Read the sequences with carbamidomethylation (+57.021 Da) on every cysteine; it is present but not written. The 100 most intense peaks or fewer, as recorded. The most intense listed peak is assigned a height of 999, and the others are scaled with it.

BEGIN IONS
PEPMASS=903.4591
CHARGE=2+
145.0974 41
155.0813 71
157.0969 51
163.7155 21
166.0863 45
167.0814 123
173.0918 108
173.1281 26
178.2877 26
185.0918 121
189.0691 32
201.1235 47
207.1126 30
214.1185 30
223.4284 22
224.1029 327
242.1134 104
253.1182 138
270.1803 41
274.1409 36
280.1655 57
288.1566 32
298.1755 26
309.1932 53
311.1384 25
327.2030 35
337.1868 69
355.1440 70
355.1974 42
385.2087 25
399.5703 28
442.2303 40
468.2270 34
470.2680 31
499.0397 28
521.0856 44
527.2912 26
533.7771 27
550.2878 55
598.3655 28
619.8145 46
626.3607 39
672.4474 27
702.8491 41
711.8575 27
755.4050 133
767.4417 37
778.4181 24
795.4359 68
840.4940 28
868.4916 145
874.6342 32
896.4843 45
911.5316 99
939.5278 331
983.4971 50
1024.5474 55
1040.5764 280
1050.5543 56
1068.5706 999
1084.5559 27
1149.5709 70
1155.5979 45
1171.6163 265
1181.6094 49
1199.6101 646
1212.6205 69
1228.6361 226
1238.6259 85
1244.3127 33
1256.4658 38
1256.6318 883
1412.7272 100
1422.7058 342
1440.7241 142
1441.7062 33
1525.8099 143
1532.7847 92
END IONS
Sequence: TATPRVELAEMGPSISF
Certainty: high
Not ruled out: none
Theoretical neutral mass: 1804.9029 Da
Share of listed intensity explained: 82%
Protein match: Ribosome production factor 2 homolog (Y54E10A.10, Q9N3F0)
Cleavage: one end was not made by the enzyme
Order taken from the database: T1-A2, P4-R5, P13-S14
Fragment ions:
- a2, 145.10
- b2-H2O, 155.08
- int PS-CO, 157.10
- y1, 166.09
- int PS-H2O, 167.08
- b2, 173.09
- int SI-CO, 173.13
- int PS, 185.09
- int MG, 189.07
- int SI, 201.12
- int GPS-H2O, 224.10
- int GPS, 242.11
- y2, 253.12
- b3, 274.14
- int PSI-H2O, 280.17
- int SIS, 288.16
- int PSI, 298.18
- int GPSI, 355.20
- int PSIS, 385.21
- b9++, 470.27
- b5, 527.29
- y5, 550.29
- a6, 598.37
- b12-H2O++, 619.81
- b6, 626.36
- b14-H2O++, 711.86
- b7, 755.41
- a8, 840.49
- b8, 868.49
- a9, 911.53
- b9, 939.53
- a10, 1040.58
- b10-H2O, 1050.55
- b10, 1068.57
- a11, 1171.62
- b11-H2O, 1181.61
- b11, 1199.61
- a12, 1228.64
- b12-H2O, 1238.63
- b12, 1256.63
- a14, 1412.73
- b14-H2O, 1422.71
- b14, 1440.72
- y14, 1532.78

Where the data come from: The sample was obtained from Caenorhabditis elegans. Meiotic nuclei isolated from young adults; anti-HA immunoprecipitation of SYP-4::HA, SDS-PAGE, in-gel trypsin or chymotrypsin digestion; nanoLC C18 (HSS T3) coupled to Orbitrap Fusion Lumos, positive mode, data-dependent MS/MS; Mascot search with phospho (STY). Experimental condition: strain: syp-4::ha(ie29); gfp::cosa-1(meIs8); genotype: HA-tagged SYP-4, GFP-tagged COSA-1; material: meiotic nuclei from germline; time: young adult (48 hours after L1); medium: peptone-enriched nematode growth medium with E. coli OP50; treatment: bait: anti-HA antibody (SYP-4::HA); extract: anti-HA immunoprecipitation, in-gel digestion. Digestion was done with chymotrypsin.